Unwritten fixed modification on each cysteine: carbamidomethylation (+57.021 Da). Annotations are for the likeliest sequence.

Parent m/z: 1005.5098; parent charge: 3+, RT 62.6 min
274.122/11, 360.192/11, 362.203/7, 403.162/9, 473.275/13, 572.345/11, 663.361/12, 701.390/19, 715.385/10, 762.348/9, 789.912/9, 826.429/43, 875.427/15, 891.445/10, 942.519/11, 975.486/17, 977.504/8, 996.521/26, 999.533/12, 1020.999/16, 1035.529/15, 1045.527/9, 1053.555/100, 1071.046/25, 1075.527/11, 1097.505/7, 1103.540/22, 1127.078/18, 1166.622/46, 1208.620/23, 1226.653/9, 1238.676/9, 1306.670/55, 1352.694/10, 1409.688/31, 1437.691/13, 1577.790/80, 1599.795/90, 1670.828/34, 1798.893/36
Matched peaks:
1053.555: y10
1599.795: y15
1306.670: y24(2+)
1166.622: y11
826.429: y7
1798.893: y17
1670.828: y16
996.521: y9
1208.620: y22(2+)
1103.540: b9
1127.078: y21(2+)
1020.999: y19(2+)
875.427: b7
1035.529: y10-H2O
473.275: int(PVYL)
663.361: y6
572.345: int(PVYLV)
360.192: int(PVY)
274.122: b2
891.445: y17-NH3(2+)
403.162: b3
762.348: b6
362.203: y3
Suggested sequence: LCEPVYLVEIQAPENALGGIYSTLNTK, carrying a sodium ion in place of a proton (+21.982 Da) at an undetermined site - 0.90

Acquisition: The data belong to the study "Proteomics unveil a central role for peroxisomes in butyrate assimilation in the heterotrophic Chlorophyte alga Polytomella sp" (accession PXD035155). The sample was sourced from Polytomella sp. SAG 198.80. Recorded for this sample: strain: SAG 198.80; material: cells; medium: HBP medium with butyrate (1 gC/L); time: exponential growth phase. The enzyme used for digestion was trypsin. Data acquired on Q Exactive HF.